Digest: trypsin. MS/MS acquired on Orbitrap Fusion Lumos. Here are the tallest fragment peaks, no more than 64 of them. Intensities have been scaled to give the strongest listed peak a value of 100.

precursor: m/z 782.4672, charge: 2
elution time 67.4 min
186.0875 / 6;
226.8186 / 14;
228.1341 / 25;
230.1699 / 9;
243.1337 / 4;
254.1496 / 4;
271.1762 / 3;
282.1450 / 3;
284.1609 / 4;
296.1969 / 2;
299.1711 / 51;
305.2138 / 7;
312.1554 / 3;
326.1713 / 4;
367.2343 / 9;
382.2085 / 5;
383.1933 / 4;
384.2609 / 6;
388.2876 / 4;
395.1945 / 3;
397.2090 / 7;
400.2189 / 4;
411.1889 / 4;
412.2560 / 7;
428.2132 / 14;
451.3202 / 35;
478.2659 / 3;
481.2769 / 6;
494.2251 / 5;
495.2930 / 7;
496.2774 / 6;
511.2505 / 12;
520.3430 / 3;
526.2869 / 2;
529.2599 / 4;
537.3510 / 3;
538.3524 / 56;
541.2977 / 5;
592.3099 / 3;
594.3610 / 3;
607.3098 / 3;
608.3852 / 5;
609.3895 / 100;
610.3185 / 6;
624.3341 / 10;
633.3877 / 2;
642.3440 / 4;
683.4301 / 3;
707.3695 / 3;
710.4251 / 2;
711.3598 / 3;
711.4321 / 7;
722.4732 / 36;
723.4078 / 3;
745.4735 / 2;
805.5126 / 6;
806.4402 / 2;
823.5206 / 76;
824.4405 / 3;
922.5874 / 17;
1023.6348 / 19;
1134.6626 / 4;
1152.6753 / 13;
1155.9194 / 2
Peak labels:
| m/z | ion |
|---|---|
| 451.3202 | y1+ |
| 538.3524 | y2+ |
| 609.3895 | y3+ |
| 722.4732 | y4+ |
| 823.5206 | y5+ |
| 922.5874 | y6+ |
| 1023.6348 | y7+ |
| 1152.6753 | y8+ |
| 633.3877 | y9++ |
| 228.1341 | b2+ |
| 299.1711 | b3+ |
| 412.2560 | b4+ |
| 541.2977 | b5+ |
| 642.3440 | b6+ |
| 520.3430 | y2-H2O+ |
| 805.5126 | y5-H2O+ |
| 1134.6626 | y8-H2O+ |
| 282.1450 | b3-NH3+ |
| 624.3341 | b6-H2O+ |
| 723.4078 | b7-H2O+ |
| 271.1762 | a3+ |
| 384.2609 | a4+ |
| 186.0875 | internal NA |
| 243.1337 | internal LE |
| 428.2132 | internal NALE |
| 305.2138 | cleaved tag |
Candidates:
1) INALETVTIASK(+304.21), 99%
Elemental formula: C63[13C]7H123N15[15N]2O22
Theoretical neutral mass: 1562.9204 Da
Error: -0.4 ppm
Share of listed intensity explained: 75%
Cleavages seen: 10 of 11
Precursor neutral mass: 1562.920 Da
Order taken from the database: I1-N2